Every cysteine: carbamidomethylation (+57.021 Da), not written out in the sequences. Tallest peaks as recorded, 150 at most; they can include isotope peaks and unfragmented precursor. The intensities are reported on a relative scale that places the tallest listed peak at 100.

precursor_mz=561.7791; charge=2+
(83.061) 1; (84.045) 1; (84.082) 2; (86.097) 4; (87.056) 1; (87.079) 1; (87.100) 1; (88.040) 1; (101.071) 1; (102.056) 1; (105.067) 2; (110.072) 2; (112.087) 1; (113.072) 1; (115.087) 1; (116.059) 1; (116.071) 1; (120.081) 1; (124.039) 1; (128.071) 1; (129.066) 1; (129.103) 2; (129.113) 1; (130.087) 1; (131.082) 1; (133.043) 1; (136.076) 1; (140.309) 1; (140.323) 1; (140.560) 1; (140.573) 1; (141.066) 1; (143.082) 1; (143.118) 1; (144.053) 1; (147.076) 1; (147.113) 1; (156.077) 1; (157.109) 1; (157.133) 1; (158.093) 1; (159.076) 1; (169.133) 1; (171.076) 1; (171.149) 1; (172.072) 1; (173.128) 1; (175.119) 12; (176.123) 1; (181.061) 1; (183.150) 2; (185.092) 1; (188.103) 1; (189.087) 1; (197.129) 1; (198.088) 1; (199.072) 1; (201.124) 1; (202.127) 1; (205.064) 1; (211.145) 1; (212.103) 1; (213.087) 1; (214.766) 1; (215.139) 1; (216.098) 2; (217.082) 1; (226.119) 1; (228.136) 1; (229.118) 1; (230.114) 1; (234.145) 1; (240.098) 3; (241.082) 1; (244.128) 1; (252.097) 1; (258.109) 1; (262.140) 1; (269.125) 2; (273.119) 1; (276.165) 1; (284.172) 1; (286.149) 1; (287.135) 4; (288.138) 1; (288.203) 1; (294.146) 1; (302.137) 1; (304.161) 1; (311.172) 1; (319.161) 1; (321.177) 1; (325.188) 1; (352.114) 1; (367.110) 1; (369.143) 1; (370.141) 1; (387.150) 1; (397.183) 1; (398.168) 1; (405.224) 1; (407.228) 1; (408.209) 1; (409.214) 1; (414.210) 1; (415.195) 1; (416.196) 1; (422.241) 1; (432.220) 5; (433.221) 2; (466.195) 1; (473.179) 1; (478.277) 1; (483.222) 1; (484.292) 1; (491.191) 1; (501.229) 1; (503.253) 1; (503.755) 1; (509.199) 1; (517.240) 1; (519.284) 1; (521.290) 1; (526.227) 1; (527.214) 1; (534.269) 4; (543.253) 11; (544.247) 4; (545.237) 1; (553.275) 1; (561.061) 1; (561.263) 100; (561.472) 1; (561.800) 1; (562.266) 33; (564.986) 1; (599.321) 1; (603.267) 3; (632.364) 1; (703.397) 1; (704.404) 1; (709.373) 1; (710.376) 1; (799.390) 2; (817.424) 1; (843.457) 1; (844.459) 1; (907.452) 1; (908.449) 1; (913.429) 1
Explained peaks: 84.045 = imm(Q-NH3) | 84.082 = imm(K-NH3) | 86.097 = imm(L/I) | 87.100 = imm(L/I) isotope | 88.040 = imm(D) | 101.071 = imm(Q) | 129.103 = y1-H2O | 130.087 = y1-NH3 | 147.113 = y1 | 188.103 = a2 | 198.088 = b2-H2O | 199.072 = b2-NH3 | 216.098 = b2 | 244.128 = y2-H2O | 262.140 = y2 | 273.119 = b3 | 302.137 = y3-NH3 | 319.161 = y3 | 473.179 = b5-H2O | 491.191 = b5 | 519.284 = y5 | 632.364 = y6 | 703.397 = y7 | 704.404 = y7 isotope | 843.457 = y9-CH4SO | 844.459 = y9-CH4SO isotope | 907.452 = y9 | 908.449 = y9 isotope
Suggested sequence: SQGM[Oxidation]ALSLGDK
ID confidence: 0.90
Mods: oxidation on M4
Calculated monoisotopic mass: 1121.5387 Da
Precursor error: +4.4 ppm
Protein match: Coatomer subunit beta (COPB1, P53618)
Location: 933-943
Order not shown by the fragments: S1-Q2, S7-L8

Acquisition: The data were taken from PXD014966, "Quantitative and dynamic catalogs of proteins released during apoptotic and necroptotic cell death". The sample was sourced from Homo sapiens. Urea denaturation and sonication, DTT reduction, iodoacetamide alkylation, LysC/trypsin overnight digestion, C18 StageTip cleanup; label-free LC-MS/MS on Orbitrap instruments. Sample details: time: 7 h; method: label-free. The digest was prepared with trypsin. Dissociation method: HCD.